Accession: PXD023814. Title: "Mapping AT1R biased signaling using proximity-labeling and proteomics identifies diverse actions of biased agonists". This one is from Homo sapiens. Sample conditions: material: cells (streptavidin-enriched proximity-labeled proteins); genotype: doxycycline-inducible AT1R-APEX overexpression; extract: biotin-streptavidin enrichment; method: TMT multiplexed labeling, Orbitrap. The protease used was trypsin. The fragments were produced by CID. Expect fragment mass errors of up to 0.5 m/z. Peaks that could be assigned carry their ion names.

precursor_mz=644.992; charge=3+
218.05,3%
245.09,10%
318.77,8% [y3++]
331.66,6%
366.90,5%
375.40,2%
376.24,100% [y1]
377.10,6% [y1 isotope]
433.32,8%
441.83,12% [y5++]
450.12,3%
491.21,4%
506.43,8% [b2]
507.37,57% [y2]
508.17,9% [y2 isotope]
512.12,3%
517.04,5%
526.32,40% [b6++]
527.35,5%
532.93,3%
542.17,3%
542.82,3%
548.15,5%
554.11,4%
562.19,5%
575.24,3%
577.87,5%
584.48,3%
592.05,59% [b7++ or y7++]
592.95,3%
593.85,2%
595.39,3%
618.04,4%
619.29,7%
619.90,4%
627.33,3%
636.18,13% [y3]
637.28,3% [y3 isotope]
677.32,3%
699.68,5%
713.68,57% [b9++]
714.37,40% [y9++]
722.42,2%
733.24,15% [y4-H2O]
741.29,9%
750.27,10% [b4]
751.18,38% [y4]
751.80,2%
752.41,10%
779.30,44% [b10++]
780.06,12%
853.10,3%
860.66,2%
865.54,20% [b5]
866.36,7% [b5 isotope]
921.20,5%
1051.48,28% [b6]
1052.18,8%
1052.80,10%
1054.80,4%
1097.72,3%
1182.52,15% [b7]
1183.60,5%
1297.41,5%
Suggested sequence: (tmt)-LYIMDWMDEMK(tmt) - 0.99
Modified residues: a TMT 6/10/11-plex tag on the N-terminus and a TMT 6/10/11-plex tag on K11 | Elemental formula: C82[13C]8H139N15[15N]2O23S3 | Calculated mass: 1931.9601 Da | Share of listed intensity explained: 74% | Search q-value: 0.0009 | Protein match: Spectrin beta chain, non-erythrocytic 1 (SPTBN1, Q01082) | Location: 538-548 | Organism: Homo sapiens | Measured neutral mass: 1931.954 Da | Cleavage: one end was not made by the enzyme | Stretches of unproven order: L1-Y2, I3-M4